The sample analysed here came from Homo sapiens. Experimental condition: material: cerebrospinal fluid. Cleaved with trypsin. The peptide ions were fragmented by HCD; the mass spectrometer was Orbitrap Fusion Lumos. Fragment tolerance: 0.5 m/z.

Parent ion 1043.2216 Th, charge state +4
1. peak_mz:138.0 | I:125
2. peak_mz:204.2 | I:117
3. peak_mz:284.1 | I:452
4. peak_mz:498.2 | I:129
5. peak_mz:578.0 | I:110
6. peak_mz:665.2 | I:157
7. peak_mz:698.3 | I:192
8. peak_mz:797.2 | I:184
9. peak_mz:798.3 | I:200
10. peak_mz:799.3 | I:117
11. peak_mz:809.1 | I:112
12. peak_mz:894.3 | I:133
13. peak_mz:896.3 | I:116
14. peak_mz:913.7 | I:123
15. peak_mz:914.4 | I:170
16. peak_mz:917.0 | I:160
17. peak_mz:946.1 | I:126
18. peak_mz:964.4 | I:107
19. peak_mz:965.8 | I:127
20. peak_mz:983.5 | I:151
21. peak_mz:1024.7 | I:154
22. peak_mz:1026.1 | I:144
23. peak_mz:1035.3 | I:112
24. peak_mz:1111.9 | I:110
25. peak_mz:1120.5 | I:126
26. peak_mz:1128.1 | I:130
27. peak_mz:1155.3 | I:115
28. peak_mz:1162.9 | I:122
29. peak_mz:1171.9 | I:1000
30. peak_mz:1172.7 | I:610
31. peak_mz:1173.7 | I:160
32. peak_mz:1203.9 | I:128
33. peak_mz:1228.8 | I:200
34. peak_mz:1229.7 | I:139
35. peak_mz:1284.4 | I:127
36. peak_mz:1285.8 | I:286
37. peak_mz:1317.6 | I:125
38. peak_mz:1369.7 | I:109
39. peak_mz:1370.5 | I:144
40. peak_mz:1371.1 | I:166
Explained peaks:
1171.9  y21++
1285.8  y23++
698.3  b6+
797.2  b7+
914.4  b16++
983.5  y8+
894.3  y15++
498.2  b4+
1284.4  b11+
913.7  y25+++
1155.3  b10+
1369.7  y25++
Suggested sequence: SHC[Carbamidomethyl]IAEVENDEM[Oxidation]PADLPSLAADFVESKDVC[Carbamidomethyl]KNYAEAK isolated at M+1, 0.25; else SHC[Carbamidomethyl]IAEVEN[Deamidated]DEM[Oxidation]PADLPSLAADFVESKDVC[Carbamidomethyl]KNYAEAK, 0.10; else SHC[Carbamidomethyl]IAEVENDEM[Oxidation]PADLPSLAADFVESKDVC[Carbamidomethyl]KN[Deamidated]YAEAK, 0.10
Measured neutral mass: 4168.857 Da (M+1 peak)